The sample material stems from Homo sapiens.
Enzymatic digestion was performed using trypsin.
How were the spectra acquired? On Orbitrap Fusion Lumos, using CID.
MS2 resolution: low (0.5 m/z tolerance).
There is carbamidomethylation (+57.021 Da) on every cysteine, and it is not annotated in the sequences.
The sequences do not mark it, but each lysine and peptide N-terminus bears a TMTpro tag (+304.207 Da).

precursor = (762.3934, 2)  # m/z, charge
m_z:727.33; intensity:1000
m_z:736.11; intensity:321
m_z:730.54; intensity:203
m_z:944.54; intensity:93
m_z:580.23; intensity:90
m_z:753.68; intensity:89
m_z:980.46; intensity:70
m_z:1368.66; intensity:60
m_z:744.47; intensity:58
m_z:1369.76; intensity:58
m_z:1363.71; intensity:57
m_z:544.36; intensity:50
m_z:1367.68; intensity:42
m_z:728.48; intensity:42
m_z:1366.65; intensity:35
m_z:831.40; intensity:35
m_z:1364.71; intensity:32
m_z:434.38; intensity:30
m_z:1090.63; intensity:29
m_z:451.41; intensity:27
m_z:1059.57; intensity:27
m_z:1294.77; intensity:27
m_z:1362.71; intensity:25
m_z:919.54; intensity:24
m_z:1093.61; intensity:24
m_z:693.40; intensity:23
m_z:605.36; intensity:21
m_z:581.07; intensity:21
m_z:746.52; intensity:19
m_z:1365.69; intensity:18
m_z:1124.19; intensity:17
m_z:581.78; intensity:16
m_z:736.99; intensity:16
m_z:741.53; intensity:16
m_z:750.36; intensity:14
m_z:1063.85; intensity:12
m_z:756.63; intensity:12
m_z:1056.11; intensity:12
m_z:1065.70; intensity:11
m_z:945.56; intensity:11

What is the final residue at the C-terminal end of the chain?
Arginine, i.e. R.

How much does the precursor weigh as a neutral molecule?
Evaluating 2 × (m/z − 1.00728) gives 1522.772 Da.

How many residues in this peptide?
10 amino acid residues.

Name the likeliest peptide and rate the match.
1) CDISAEIQQR	confident

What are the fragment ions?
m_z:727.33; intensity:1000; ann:y6-NH3
m_z:736.11; intensity:321; ann:n/a
m_z:730.54; intensity:203; ann:n/a
m_z:944.54; intensity:93; ann:y8
m_z:580.23; intensity:90; ann:b2
m_z:753.68; intensity:89; ann:precursor-H2O++
m_z:980.46; intensity:70; ann:b6
m_z:1368.66; intensity:60; ann:n/a
m_z:744.47; intensity:58; ann:y6
m_z:1369.76; intensity:58; ann:n/a
m_z:1363.71; intensity:57; ann:n/a
m_z:544.36; intensity:50; ann:y4
m_z:1367.68; intensity:42; ann:n/a
m_z:728.48; intensity:42; ann:y6-NH3 iso1
m_z:1366.65; intensity:35; ann:n/a
m_z:831.40; intensity:35; ann:y7
m_z:1364.71; intensity:32; ann:n/a
m_z:434.38; intensity:30; ann:n/a
m_z:1090.63; intensity:29; ann:n/a
m_z:451.41; intensity:27; ann:n/a
m_z:1059.57; intensity:27; ann:y9
m_z:1294.77; intensity:27; ann:n/a
m_z:1362.71; intensity:25; ann:n/a
m_z:919.54; intensity:24; ann:n/a
m_z:1093.61; intensity:24; ann:b7
m_z:693.40; intensity:23; ann:b3
m_z:605.36; intensity:21; ann:n/a
m_z:581.07; intensity:21; ann:b2 iso1
m_z:746.52; intensity:19; ann:n/a
m_z:1365.69; intensity:18; ann:n/a
m_z:1124.19; intensity:17; ann:n/a
m_z:581.78; intensity:16; ann:n/a
m_z:736.99; intensity:16; ann:n/a
m_z:741.53; intensity:16; ann:n/a
m_z:750.36; intensity:14; ann:n/a
m_z:1063.85; intensity:12; ann:n/a
m_z:756.63; intensity:12; ann:n/a
m_z:1056.11; intensity:12; ann:n/a
m_z:1065.70; intensity:11; ann:n/a
m_z:945.56; intensity:11; ann:y8 iso1

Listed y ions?
y4, y6, y7, y8 and y9.

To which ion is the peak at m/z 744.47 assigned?
Ion y6 is the peak at m/z 744.47: the last 6 residues (AEIQQR), charge 1+.